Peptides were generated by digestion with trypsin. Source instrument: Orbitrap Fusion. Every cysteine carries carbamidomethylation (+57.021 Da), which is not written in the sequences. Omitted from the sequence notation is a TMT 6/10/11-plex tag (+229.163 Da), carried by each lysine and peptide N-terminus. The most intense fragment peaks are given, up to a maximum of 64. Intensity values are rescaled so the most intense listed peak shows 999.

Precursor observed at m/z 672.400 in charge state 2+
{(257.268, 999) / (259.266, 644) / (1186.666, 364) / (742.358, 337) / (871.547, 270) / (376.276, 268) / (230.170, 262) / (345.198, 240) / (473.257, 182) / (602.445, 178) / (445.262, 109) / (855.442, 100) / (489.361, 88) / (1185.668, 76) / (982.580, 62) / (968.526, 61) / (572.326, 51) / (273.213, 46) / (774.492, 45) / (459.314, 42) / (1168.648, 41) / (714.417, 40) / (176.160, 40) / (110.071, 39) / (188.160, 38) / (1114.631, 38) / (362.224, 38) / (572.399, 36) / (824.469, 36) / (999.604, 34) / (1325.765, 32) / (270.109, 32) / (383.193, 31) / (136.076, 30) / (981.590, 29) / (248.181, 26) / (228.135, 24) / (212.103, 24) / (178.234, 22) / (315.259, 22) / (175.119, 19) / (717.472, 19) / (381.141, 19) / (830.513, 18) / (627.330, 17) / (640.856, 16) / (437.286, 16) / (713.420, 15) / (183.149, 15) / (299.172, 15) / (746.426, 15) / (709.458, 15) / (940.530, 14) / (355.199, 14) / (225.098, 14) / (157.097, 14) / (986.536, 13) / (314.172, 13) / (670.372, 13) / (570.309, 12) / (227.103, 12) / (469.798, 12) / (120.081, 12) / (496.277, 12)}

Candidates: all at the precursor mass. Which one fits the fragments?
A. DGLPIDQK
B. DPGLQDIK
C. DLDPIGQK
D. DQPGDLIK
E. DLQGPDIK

Choice D (DQPGDLIK). Series b and y, matched ions: 4 for A, 6 for B, 5 for C, 14 for D and 6 for E.

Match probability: 99%
Interpreted peaks:
742.358	b5
871.547	y6
376.276	y1
230.170	cleaved tag
345.198	b1
473.257	b2
602.445	y3
445.262	a2
855.442	b6
489.361	y2
982.580	y7-NH3
968.526	b7
774.492	y5
999.604	y7
270.109	internal PGD
383.193	internal PGDL
981.590	y7-H2O
717.472	y4
627.330	b4
940.530	a7
570.309	b3
496.277	internal PGDLI